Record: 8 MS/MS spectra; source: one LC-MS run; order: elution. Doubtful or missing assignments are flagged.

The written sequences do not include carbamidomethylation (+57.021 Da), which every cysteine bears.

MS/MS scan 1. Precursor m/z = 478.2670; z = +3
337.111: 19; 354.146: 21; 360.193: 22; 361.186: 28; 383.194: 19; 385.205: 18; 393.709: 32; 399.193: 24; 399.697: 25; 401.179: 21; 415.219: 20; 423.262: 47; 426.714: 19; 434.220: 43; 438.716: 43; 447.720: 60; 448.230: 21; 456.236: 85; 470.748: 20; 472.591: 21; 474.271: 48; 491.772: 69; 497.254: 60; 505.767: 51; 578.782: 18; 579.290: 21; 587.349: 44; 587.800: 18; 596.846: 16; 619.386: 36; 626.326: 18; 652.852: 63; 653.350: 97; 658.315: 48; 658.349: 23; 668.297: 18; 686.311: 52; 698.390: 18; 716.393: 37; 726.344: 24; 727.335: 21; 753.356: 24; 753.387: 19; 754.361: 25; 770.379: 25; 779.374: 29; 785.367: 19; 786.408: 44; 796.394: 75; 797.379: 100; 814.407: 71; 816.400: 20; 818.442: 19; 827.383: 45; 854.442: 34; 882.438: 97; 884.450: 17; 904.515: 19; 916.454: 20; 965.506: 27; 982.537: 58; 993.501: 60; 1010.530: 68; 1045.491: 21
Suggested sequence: KEDRP(+15.99)ATPVYIK
Confidence: 0.30
Fragment ions:
337.111: 19 none; 354.146: 21 none; 360.193: 22 internal-PVY; 361.186: 28 none; 383.194: 19 internal-P(+15.99)ATP; 385.205: 18 none; 393.709: 32 none; 399.193: 24 b7-17^2+; 399.697: 25 none; 401.179: 21 internal-EDR; 415.219: 20 none; 423.262: 47 y3; 426.714: 19 none; 434.220: 43 none; 438.716: 43 none; 447.720: 60 b8-17^2+; 448.230: 21 none; 456.236: 85 b8^2+; 470.748: 20 none; 472.591: 21 prec-17^3+; 474.271: 48 none; 491.772: 69 none; 497.254: 60 b9-17^2+; 505.767: 51 b9^2+; 578.782: 18 b10-17^2+; 579.290: 21 none; 587.349: 44 none; 587.800: 18 none; 596.846: 16 none; 619.386: 36 y5; 626.326: 18 none; 652.852: 63 y11^2+; 653.350: 97 y11^2+ isotope; 658.315: 48 none; 658.349: 23 none; 668.297: 18 none; 686.311: 52 none; 698.390: 18 none; 716.393: 37 none; 726.344: 24 none; 727.335: 21 none; 753.356: 24 none; 753.387: 19 none; 754.361: 25 none; 770.379: 25 none; 779.374: 29 none; 785.367: 19 none; 786.408: 44 a7; 796.394: 75 b7-18; 797.379: 100 b7-17; 814.407: 71 b7; 816.400: 20 none; 818.442: 19 none; 827.383: 45 none; 854.442: 34 none; 882.438: 97 none; 884.450: 17 none; 904.515: 19 y8; 916.454: 20 none; 965.506: 27 none; 982.537: 58 a9; 993.501: 60 b9-17; 1010.530: 68 b9; 1045.491: 21 none

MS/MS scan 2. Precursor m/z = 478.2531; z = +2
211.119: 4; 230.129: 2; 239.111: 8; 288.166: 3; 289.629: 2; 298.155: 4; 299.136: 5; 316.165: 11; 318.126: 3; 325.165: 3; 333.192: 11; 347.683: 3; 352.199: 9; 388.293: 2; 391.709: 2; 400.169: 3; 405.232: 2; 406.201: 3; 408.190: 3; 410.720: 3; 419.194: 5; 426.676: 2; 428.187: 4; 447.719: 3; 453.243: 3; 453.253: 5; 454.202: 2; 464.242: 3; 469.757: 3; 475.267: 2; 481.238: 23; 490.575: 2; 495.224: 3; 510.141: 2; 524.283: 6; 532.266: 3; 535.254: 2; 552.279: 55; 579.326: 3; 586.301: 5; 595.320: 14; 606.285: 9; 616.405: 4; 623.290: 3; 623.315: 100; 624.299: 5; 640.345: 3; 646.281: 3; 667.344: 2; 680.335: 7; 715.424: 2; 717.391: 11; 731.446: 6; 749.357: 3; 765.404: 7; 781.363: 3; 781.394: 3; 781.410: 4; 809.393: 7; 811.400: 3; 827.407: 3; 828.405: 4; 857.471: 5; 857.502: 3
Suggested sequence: unassigned

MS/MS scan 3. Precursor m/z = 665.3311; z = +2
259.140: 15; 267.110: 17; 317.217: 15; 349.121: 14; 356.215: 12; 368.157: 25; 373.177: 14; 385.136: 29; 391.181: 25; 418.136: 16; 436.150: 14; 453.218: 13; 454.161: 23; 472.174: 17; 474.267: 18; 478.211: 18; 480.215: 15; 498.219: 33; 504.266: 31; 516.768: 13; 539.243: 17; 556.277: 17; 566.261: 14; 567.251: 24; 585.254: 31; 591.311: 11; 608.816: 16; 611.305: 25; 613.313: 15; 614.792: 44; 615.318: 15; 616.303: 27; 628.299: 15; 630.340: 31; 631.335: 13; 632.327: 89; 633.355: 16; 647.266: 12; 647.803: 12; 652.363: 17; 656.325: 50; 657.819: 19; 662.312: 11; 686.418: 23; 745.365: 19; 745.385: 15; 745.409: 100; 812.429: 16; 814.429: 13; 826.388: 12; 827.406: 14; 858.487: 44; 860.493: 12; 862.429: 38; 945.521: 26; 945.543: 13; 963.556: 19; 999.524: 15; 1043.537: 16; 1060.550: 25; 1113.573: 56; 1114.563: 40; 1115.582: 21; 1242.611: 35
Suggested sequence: SQ(-17.03)ADSLLQIDEK
Confidence: 0.35
Fragment ions:
259.140: 15 none; 267.110: 17 none; 317.217: 15 none; 349.121: 14 none; 356.215: 12 none; 368.157: 25 none; 373.177: 14 y3-18; 385.136: 29 b4; 391.181: 25 y3; 418.136: 16 none; 436.150: 14 none; 453.218: 13 none; 454.161: 23 b5-18; 472.174: 17 b5; 474.267: 18 none; 478.211: 18 none; 480.215: 15 none; 498.219: 33 none; 504.266: 31 y4; 516.768: 13 none; 539.243: 17 none; 556.277: 17 none; 566.261: 14 none; 567.251: 24 b6-18; 585.254: 31 b6; 591.311: 11 none; 608.816: 16 none; 611.305: 25 none; 613.313: 15 y11-17^2+; 614.792: 44 none; 615.318: 15 none; 616.303: 27 none; 628.299: 15 none; 630.340: 31 none; 631.335: 13 none; 632.327: 89 y5; 633.355: 16 none; 647.266: 12 none; 647.803: 12 none; 652.363: 17 none; 656.325: 50 prec-18^2+; 657.819: 19 none; 662.312: 11 none; 686.418: 23 none; 745.365: 19 none; 745.385: 15 none; 745.409: 100 y6; 812.429: 16 none; 814.429: 13 none; 826.388: 12 b8; 827.406: 14 none; 858.487: 44 y7; 860.493: 12 none; 862.429: 38 none; 945.521: 26 y8; 945.543: 13 none; 963.556: 19 none; 999.524: 15 none; 1043.537: 16 y9-17; 1060.550: 25 y9; 1113.573: 56 y10-18; 1114.563: 40 y10-17; 1115.582: 21 none; 1242.611: 35 y11

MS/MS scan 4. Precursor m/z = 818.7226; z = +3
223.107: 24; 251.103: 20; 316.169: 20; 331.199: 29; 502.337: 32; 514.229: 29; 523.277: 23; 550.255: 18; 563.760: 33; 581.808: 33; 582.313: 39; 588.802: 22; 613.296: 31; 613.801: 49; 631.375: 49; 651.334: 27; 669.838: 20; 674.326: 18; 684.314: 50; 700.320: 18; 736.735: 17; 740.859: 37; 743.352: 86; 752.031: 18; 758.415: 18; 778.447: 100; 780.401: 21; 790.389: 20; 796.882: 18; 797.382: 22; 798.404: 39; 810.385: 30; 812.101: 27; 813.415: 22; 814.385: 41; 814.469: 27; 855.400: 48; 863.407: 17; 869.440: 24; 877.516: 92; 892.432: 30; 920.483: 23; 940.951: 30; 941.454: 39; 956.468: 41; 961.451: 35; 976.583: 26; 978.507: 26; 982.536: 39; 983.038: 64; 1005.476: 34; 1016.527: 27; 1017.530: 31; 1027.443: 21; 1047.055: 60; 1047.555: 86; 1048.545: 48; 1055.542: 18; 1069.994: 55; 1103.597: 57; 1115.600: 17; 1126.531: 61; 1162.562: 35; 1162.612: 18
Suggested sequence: MAIEEGVNHMWTVSAFQNHPR
Confidence: 0.99
Modifications: none | Formula: C107H160N32O31S2 | Precursor mass error: +3.7 ppm | Cleavage: one end was not made by the enzyme
Fragment ions:
223.107: 24 none; 251.103: 20 none; 316.169: 20 b3; 331.199: 29 none; 502.337: 32 none; 514.229: 29 none; 523.277: 23 y4; 550.255: 18 none; 563.760: 33 none; 581.808: 33 none; 582.313: 39 none; 588.802: 22 none; 613.296: 31 none; 613.801: 49 none; 631.375: 49 none; 651.334: 27 y5; 669.838: 20 none; 674.326: 18 none; 684.314: 50 none; 700.320: 18 b12^2+; 736.735: 17 none; 740.859: 37 none; 743.352: 86 none; 752.031: 18 none; 758.415: 18 none; 778.447: 100 none; 780.401: 21 none; 790.389: 20 none; 796.882: 18 y13-18^2+; 797.382: 22 y13-17^2+; 798.404: 39 y6; 810.385: 30 none; 812.101: 27 none; 813.415: 22 none; 814.385: 41 none; 814.469: 27 none; 855.400: 48 none; 863.407: 17 none; 869.440: 24 y7; 877.516: 92 none; 892.432: 30 none; 920.483: 23 none; 940.951: 30 y16^2+; 941.454: 39 y16^2+ isotope; 956.468: 41 y8; 961.451: 35 none; 976.583: 26 none; 978.507: 26 none; 982.536: 39 none; 983.038: 64 none; 1005.476: 34 y17^2+; 1016.527: 27 none; 1017.530: 31 none; 1027.443: 21 none; 1047.055: 60 none; 1047.555: 86 none; 1048.545: 48 none; 1055.542: 18 y9; 1069.994: 55 y18^2+; 1103.597: 57 none; 1115.600: 17 none; 1126.531: 61 y19^2+; 1162.562: 35 none; 1162.612: 18 none

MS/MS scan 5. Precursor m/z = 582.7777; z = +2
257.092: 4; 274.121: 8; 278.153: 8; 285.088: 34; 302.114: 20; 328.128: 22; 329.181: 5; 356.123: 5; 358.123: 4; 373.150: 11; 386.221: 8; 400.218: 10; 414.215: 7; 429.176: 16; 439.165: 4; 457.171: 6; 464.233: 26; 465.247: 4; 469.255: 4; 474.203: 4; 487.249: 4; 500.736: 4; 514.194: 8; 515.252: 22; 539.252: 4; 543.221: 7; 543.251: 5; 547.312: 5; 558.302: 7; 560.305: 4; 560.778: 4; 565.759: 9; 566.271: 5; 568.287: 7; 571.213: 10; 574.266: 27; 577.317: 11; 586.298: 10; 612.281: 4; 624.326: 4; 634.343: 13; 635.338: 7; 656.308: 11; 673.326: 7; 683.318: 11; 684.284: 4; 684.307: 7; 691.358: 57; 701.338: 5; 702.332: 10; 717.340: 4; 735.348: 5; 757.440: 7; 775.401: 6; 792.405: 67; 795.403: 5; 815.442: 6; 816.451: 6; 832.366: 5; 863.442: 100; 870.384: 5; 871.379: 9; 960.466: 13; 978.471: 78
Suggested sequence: WDATGGLWMK
Confidence: 0.99
Modifications: none | Formula: C54H77N13O14S | Precursor mass error: -2.2 ppm | Cleavage: one end was not made by the enzyme
Fragment ions:
257.092: 4 none; 274.121: 8 a2; 278.153: 8 y2; 285.088: 34 none; 302.114: 20 b2; 328.128: 22 none; 329.181: 5 internal-TGGL; 356.123: 5 none; 358.123: 4 none; 373.150: 11 b3; 386.221: 8 none; 400.218: 10 none; 414.215: 7 internal-GGLW; 429.176: 16 none; 439.165: 4 none; 457.171: 6 none; 464.233: 26 y3; 465.247: 4 none; 469.255: 4 none; 474.203: 4 b4; 487.249: 4 none; 500.736: 4 none; 514.194: 8 none; 515.252: 22 none; 539.252: 4 none; 543.221: 7 none; 543.251: 5 none; 547.312: 5 none; 558.302: 7 none; 560.305: 4 none; 560.778: 4 none; 565.759: 9 none; 566.271: 5 none; 568.287: 7 none; 571.213: 10 none; 574.266: 27 prec-17^2+; 577.317: 11 y4; 586.298: 10 none; 612.281: 4 none; 624.326: 4 none; 634.343: 13 y5; 635.338: 7 none; 656.308: 11 none; 673.326: 7 none; 683.318: 11 b7-18; 684.284: 4 none; 684.307: 7 none; 691.358: 57 y6; 701.338: 5 none; 702.332: 10 none; 717.340: 4 none; 735.348: 5 none; 757.440: 7 none; 775.401: 6 none; 792.405: 67 y7; 795.403: 5 none; 815.442: 6 none; 816.451: 6 none; 832.366: 5 none; 863.442: 100 y8; 870.384: 5 none; 871.379: 9 none; 960.466: 13 y9-18; 978.471: 78 y9

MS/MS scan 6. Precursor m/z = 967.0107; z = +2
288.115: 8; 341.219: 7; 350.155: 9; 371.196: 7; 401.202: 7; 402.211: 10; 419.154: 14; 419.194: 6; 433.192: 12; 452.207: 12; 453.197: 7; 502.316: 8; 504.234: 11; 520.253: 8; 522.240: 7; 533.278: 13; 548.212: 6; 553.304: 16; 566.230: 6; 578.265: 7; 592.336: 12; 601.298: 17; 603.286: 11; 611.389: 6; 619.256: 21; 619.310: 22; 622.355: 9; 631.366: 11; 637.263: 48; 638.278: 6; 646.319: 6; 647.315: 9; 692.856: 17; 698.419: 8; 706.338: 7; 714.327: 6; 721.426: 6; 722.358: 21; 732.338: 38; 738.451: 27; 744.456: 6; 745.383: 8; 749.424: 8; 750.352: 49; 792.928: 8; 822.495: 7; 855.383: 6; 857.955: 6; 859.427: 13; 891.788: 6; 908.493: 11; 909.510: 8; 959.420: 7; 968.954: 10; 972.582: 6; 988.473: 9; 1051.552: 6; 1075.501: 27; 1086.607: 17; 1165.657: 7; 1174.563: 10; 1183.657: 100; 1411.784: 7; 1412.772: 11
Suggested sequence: AFMTADLPN(+0.98)NLIELLEK
Confidence: 0.60
Other contenders: AFMTADLPNN(+0.98)LIELLEK - 0.35
Localization is not certain.
Fragment ions (first sequence):
288.115: 8 none; 341.219: 7 internal-NLI; 350.155: 9 b3; 371.196: 7 none; 401.202: 7 internal-TADL; 402.211: 10 none; 419.154: 14 none; 419.194: 6 none; 433.192: 12 b4-18; 452.207: 12 none; 453.197: 7 none; 502.316: 8 y4; 504.234: 11 b5-18; 520.253: 8 none; 522.240: 7 b5; 533.278: 13 none; 548.212: 6 none; 553.304: 16 none; 566.230: 6 none; 578.265: 7 none; 592.336: 12 y10^2+; 601.298: 17 none; 603.286: 11 none; 611.389: 6 none; 619.256: 21 b6-18; 619.310: 22 none; 622.355: 9 none; 631.366: 11 y5; 637.263: 48 b6; 638.278: 6 none; 646.319: 6 none; 647.315: 9 none; 692.856: 17 none; 698.419: 8 none; 706.338: 7 none; 714.327: 6 none; 721.426: 6 none; 722.358: 21 a7; 732.338: 38 b7-18; 738.451: 27 none; 744.456: 6 y6; 745.383: 8 none; 749.424: 8 none; 750.352: 49 b7; 792.928: 8 none; 822.495: 7 none; 855.383: 6 none; 857.955: 6 y15^2+; 859.427: 13 none; 891.788: 6 none; 908.493: 11 none; 909.510: 8 none; 959.420: 7 none; 968.954: 10 none; 972.582: 6 none; 988.473: 9 none; 1051.552: 6 none; 1075.501: 27 none; 1086.607: 17 y9; 1165.657: 7 y10-18; 1174.563: 10 none; 1183.657: 100 y10; 1411.784: 7 y12; 1412.772: 11 none

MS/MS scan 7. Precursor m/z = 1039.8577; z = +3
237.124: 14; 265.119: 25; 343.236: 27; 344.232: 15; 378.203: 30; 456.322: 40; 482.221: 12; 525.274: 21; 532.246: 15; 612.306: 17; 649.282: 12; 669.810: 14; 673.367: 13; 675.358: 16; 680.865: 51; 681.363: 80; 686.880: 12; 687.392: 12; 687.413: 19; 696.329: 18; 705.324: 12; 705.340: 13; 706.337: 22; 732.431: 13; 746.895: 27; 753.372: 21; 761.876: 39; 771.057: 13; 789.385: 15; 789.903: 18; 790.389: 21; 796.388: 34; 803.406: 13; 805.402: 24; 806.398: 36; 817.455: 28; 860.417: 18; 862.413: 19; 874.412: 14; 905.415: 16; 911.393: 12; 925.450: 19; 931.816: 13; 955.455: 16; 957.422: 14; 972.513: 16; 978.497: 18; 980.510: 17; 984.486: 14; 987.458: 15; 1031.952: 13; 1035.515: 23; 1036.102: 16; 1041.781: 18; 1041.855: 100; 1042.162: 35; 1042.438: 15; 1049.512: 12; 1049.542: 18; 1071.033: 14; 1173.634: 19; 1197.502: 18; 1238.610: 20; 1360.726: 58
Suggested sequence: TYLFTYATVYDAISM(+15.99)PTLADMFELPVK with an M+1 precursor
Confidence: 0.90
Modifications: oxidation on M15 | Formula: C146H218N28O43S2
Fragment ions:
237.124: 14 a2; 265.119: 25 b2; 343.236: 27 y3; 344.232: 15 none; 378.203: 30 b3; 456.322: 40 y4; 482.221: 12 none; 525.274: 21 b4; 532.246: 15 none; 612.306: 17 none; 649.282: 12 none; 669.810: 14 none; 673.367: 13 none; 675.358: 16 none; 680.865: 51 y12^2+; 681.363: 80 y12^2+ isotope; 686.880: 12 none; 687.392: 12 none; 687.413: 19 none; 696.329: 18 none; 705.324: 12 none; 705.340: 13 none; 706.337: 22 none; 732.431: 13 y6; 746.895: 27 none; 753.372: 21 none; 761.876: 39 none; 771.057: 13 none; 789.385: 15 b6; 789.903: 18 none; 790.389: 21 b6 isotope; 796.388: 34 none; 803.406: 13 none; 805.402: 24 none; 806.398: 36 none; 817.455: 28 none; 860.417: 18 b7; 862.413: 19 none; 874.412: 14 none; 905.415: 16 none; 911.393: 12 none; 925.450: 19 none; 931.816: 13 none; 955.455: 16 none; 957.422: 14 none; 972.513: 16 none; 978.497: 18 y8; 980.510: 17 none; 984.486: 14 none; 987.458: 15 none; 1031.952: 13 none; 1035.515: 23 none; 1036.102: 16 none; 1041.781: 18 none; 1041.855: 100 none; 1042.162: 35 none; 1042.438: 15 none; 1049.512: 12 none; 1049.542: 18 y9; 1071.033: 14 none; 1173.634: 19 none; 1197.502: 18 none; 1238.610: 20 none; 1360.726: 58 y12

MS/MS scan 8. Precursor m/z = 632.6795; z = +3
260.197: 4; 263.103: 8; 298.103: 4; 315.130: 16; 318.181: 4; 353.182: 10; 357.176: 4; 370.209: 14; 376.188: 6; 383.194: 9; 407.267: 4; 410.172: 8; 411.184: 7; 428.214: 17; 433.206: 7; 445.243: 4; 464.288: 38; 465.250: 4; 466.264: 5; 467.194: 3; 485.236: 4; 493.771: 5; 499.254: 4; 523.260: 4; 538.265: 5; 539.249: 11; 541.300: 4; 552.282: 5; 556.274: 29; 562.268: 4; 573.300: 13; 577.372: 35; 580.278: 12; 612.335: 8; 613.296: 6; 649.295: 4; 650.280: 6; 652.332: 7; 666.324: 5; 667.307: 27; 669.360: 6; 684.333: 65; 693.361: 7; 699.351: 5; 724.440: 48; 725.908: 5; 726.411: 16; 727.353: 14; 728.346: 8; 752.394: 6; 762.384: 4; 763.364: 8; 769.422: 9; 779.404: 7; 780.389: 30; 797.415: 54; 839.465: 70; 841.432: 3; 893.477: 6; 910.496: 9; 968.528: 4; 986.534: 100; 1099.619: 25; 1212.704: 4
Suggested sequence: unidentified

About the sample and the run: Sample species: Adineta vaga. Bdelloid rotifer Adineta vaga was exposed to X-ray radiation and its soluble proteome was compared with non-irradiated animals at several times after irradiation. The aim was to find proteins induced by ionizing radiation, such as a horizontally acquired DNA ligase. Sample details: material: whole animal soluble protein extract. Digestion of the proteins employed trypsin. The instrument used was timsTOF Pro.